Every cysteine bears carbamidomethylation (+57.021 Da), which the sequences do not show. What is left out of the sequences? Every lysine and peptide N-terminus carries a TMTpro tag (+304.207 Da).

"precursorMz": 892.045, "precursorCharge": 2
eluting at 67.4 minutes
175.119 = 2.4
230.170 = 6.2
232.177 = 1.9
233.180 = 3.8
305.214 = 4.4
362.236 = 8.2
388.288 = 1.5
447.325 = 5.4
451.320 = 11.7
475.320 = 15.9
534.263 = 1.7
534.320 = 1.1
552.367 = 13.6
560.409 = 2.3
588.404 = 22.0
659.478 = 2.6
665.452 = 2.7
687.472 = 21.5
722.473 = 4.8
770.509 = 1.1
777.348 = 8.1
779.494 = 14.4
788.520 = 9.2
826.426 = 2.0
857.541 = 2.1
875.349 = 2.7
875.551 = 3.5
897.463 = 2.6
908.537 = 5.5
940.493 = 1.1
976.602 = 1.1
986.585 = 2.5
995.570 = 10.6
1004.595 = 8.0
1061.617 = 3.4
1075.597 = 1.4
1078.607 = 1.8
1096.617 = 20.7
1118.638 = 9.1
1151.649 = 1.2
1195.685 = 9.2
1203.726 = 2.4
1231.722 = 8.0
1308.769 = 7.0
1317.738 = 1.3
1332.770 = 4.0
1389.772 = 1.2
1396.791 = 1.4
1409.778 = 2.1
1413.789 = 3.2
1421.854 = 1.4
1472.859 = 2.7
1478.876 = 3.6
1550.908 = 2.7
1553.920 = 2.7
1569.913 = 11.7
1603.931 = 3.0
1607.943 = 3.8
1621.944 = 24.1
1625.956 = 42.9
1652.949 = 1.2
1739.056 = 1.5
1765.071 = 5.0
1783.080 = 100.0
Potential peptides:
  GILVTSEGGITK: very high
Modified residues: only the fixed ones; Formula: C67[13C]14H141N15[15N]4O24; Theoretical neutral mass: 1782.0748 Da; Share of listed intensity explained: 69%; Backbone bonds with an ion: 11 of 11; From protein: Enoyl-CoA delta isomerase 2 (Eci2, Q5XIC0); Residues: 139-150; Taxon: Rattus norvegicus
What each peak is:
175.119 = 2.4 (?)
230.170 = 6.2 (?)
232.177 = 1.9 (?)
233.180 = 3.8 (?)
305.214 = 4.4 (whole tag)
362.236 = 8.2 (b1)
388.288 = 1.5 (?)
447.325 = 5.4 (a2)
451.320 = 11.7 (y1)
475.320 = 15.9 (b2)
534.263 = 1.7 (?)
534.320 = 1.1 (?)
552.367 = 13.6 (y2)
560.409 = 2.3 (a3)
588.404 = 22.0 (b3)
659.478 = 2.6 (a4)
665.452 = 2.7 (y3)
687.472 = 21.5 (b4)
722.473 = 4.8 (y4)
770.509 = 1.1 (b5-H2O)
777.348 = 8.1 (?)
779.494 = 14.4 (y5)
788.520 = 9.2 (b5)
826.426 = 2.0 (?)
857.541 = 2.1 (b6-H2O)
875.349 = 2.7 (?)
875.551 = 3.5 (b6)
897.463 = 2.6 (?)
908.537 = 5.5 (y6)
940.493 = 1.1 (?)
976.602 = 1.1 (a7)
986.585 = 2.5 (b7-H2O)
995.570 = 10.6 (y7)
1004.595 = 8.0 (b7)
1061.617 = 3.4 (b8)
1075.597 = 1.4 (?)
1078.607 = 1.8 (y8-H2O)
1096.617 = 20.7 (y8)
1118.638 = 9.1 (b9)
1151.649 = 1.2 (?)
1195.685 = 9.2 (y9)
1203.726 = 2.4 (a10)
1231.722 = 8.0 (b10)
1308.769 = 7.0 (y10)
1317.738 = 1.3 (?)
1332.770 = 4.0 (b11)
1389.772 = 1.2 (?)
1396.791 = 1.4 (?)
1409.778 = 2.1 (?)
1413.789 = 3.2 (?)
1421.854 = 1.4 (y11)
1472.859 = 2.7 (?)
1478.876 = 3.6 (?)
1550.908 = 2.7 (?)
1553.920 = 2.7 (?)
1569.913 = 11.7 (?)
1603.931 = 3.0 (?)
1607.943 = 3.8 (?)
1621.944 = 24.1 (?)
1625.956 = 42.9 (?)
1652.949 = 1.2 (?)
1739.056 = 1.5 (?)
1765.071 = 5.0 (?)
1783.080 = 100.0 (precursor)

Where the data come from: In terms of species, the sample is from Rattus norvegicus. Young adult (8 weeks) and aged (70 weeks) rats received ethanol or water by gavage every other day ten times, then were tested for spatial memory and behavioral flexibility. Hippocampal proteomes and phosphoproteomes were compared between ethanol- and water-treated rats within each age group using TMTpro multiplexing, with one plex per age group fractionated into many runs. Experimental condition: material: hippocampus; time: aged (70 weeks old at start); tmt mix: ethanol gavage and water gavage rats; fraction: 10. Protein digestion was performed with trypsin. MS used: Q Exactive HF.